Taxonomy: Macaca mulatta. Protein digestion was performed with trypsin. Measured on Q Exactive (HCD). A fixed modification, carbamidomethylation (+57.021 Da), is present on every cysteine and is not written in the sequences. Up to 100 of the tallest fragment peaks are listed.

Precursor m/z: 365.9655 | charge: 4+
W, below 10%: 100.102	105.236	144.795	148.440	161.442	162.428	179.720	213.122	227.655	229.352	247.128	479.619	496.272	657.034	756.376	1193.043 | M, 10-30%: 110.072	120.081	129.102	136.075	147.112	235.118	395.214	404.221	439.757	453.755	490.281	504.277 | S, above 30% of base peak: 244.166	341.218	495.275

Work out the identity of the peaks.
147.11 y1 +K | 244.17 y2 +P | 341.22 y3 +P | 227.66 y4++ +I | 404.22 b6++ | 453.76 b7++ +V | 504.28 b8++ +T | 129.10 y1-H2O | 395.21 b6-H2O++ | 495.28 b8-H2O++ | 110.07 imm H

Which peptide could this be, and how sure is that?
RRHQQTVTIPPK (prob. 0.99)

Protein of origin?
Complement C3 (C3, H9EXI6), residues 880 to 891 (not unique: other genes encoding it, 1).